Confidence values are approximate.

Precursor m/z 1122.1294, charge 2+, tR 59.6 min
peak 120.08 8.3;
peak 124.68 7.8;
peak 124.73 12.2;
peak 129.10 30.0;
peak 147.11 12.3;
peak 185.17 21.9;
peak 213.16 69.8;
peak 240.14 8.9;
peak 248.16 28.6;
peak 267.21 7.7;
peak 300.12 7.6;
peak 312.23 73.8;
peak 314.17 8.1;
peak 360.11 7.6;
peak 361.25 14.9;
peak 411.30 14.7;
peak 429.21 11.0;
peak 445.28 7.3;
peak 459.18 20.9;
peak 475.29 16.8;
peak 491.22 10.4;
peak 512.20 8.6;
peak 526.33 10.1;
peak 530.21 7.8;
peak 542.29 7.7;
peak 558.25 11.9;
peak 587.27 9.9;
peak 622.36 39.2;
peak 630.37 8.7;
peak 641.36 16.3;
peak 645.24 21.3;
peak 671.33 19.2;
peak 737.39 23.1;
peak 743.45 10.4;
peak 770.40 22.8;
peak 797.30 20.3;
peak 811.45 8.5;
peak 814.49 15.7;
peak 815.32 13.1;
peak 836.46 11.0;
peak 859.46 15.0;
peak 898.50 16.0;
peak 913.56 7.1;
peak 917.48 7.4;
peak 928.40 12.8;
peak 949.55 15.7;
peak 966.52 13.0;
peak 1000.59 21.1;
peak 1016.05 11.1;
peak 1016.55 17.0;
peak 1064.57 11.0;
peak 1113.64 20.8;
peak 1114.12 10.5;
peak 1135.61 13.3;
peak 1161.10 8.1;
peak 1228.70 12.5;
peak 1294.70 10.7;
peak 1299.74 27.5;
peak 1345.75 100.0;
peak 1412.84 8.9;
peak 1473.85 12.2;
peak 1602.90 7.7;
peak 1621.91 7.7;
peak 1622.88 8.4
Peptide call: VLVVDDEKPIADIVDFNLTK
Match confidence: confident
Mods: none; Elemental formula: C102H167N23O33; Precursor error: +15.4 ppm; Explained intensity: 64%; Bonds covered: 17 of 19; Organism: Brochothrix thermosphacta; Residues whose order the peaks leave open: V1-L2, P9-I10
What each peak is: immonium F = 120.08, y1-H2O+ = 129.10, y1+ = 147.11, a2+ = 185.17, b2+ = 213.16, y2+ = 248.16, b3+ = 312.23, VVD internal = 314.17, DDE internal = 360.11, y3+ = 361.25, b4+ = 411.30, VVDD internal = 429.21, VDDE internal = 459.18, y4+ = 475.29, b5+ = 526.33, y5+ = 622.36, b6+ = 641.36, y6+ = 737.39, b7+ = 770.40, b15++ = 811.45, y7+ = 836.46, b8+ = 898.50, y8+ = 949.55, y17++ = 966.52, y18++ = 1016.05, y18++ isotope = 1016.55, y9+ = 1064.57, y10+ = 1135.61, b12+ = 1294.70, y12+ = 1345.75, y13+ = 1473.85, y14+ = 1602.90

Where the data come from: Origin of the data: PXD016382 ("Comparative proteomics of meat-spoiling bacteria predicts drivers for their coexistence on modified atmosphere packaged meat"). Experimental condition: material: bacterial cells; medium: meat simulation medium; time: exponential growth phase. Proteolytic enzyme: trypsin. The spectra come from Q Exactive HF-X, and fragmentation was by HCD.